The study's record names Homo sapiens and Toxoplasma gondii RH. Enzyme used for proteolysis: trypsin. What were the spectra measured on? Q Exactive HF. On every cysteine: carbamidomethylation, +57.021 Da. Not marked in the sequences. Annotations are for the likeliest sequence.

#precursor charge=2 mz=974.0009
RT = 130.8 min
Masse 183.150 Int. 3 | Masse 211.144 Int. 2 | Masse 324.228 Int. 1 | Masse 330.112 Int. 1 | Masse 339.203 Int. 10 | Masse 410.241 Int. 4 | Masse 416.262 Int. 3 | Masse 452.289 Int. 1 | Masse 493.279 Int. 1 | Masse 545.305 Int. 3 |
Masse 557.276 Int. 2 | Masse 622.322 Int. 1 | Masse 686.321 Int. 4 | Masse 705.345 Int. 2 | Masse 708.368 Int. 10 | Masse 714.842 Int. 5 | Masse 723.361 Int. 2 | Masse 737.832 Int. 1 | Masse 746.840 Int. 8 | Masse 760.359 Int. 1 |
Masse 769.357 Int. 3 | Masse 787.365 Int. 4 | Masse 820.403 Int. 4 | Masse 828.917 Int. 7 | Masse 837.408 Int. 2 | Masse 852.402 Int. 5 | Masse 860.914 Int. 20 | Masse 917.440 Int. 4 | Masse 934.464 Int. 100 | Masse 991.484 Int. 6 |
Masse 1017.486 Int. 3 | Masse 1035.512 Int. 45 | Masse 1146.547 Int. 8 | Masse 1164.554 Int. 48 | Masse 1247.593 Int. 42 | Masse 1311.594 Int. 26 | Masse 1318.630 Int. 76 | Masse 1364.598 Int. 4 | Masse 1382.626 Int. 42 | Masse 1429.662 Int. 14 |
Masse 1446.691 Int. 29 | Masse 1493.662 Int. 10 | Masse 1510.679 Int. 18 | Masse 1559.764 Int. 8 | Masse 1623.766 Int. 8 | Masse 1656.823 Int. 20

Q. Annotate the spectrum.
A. 183.150 (LP-CO internal), 211.144 (LP internal), 324.228 (b3+), 339.203 (PLQ internal), 410.241 (PLQA internal), 416.262 (y3+), 452.289 (LPLQ internal), 545.305 (y4+), 557.276 (PLQAM[Oxidation] internal), 686.321 (PLQAM[Oxidation]E internal), 708.368 (y5+), 746.840 (y12-H2O++), 828.917 (y14-CH4SO++), 837.408 (y6+), 852.402 (y14-NH3++), 860.914 (y14++), 934.464 (y7+), 1035.512 (y8+), 1146.547 (y9-H2O+), 1164.554 (y9+), 1247.593 (y10-CH4SO+), 1311.594 (y10+), 1318.630 (y11-CH4SO+), 1382.626 (y11+), 1446.691 (y12-CH4SO+), 1493.662 (y12-NH3+), 1510.679 (y12+), 1559.764 (y13-CH4SO+), 1623.766 (y13+), 1656.823 (y14-CH4SO+)

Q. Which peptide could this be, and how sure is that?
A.
#1 LLPLQAM[Oxidation]ETPEYEQLR | 99%

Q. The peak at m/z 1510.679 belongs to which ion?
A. m/z 1510.679 is identified as y12+, representing the last 12 residues (QAMETPEYEQLR), charge 1+.